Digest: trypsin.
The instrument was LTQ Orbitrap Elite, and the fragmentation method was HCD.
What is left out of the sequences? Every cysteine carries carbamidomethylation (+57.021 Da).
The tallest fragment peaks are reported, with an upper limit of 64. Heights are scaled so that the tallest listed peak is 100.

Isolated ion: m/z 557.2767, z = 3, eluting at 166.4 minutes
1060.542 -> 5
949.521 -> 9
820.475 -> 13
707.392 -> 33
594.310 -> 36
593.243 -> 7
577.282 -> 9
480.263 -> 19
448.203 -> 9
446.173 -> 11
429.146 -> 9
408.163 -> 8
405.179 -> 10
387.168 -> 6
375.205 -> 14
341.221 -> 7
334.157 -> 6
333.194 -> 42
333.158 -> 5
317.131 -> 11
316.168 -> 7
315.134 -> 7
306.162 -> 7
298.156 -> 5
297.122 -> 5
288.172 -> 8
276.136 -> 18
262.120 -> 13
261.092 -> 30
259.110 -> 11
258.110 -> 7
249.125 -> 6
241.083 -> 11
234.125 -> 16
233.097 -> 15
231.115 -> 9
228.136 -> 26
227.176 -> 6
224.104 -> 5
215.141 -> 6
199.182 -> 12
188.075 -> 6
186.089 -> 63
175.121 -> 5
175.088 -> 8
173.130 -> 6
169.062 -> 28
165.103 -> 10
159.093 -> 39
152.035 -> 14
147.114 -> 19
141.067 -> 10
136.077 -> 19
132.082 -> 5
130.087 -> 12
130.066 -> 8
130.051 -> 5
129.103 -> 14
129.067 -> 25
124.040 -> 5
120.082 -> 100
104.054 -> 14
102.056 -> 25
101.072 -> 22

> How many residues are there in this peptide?
The peptide has 13 residues.

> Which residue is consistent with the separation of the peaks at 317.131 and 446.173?
It works out to 129.042, which fits glutamate (E) (residue mass 129.043).

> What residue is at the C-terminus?
Lysine, symbol K.

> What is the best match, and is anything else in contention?
GQMEFQELINFWK, 0.99

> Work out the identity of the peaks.
147.114 y1, 333.194 y2, 480.263 y3, 594.310 y4, 707.392 y5, 820.475 y6, 949.521 y7, 186.089 b2, 317.131 b3, 446.173 b4, 593.243 b5, 129.103 y1-H2O, 130.087 y1-NH3, 316.168 y2-NH3, 577.282 y4-NH3, 169.062 b2-NH3, 429.146 b4-NH3, 199.182 int. LI-CO, 227.176 int. LI, 228.136 int. IN, 233.097 int. ME-CO, 234.125 int. NF-CO, 258.110 int. QE, 261.092 int. ME, 262.120 int. NF, 276.136 int. FQ, 306.162 int. FW-CO, 334.157 int. FW, 341.221 int. LIN, 375.205 int. INF, 387.168 int. EFQ-H2O, 405.179 int. EFQ, 408.163 int. MEF, 448.203 int. NFW, 101.072 Q immonium, 102.056 E immonium, 104.054 M immonium, 120.082 F immonium, 159.093 W immonium

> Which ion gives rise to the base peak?
mz=120.082; ion=F immonium; description=the immonium ion of phenylalanine

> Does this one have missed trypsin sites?
Zero.

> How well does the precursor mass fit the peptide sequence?
That is an error of +6.7 ppm, since the calculated m/z is 557.2729.

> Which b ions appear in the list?
b2, b3, b4 and b5.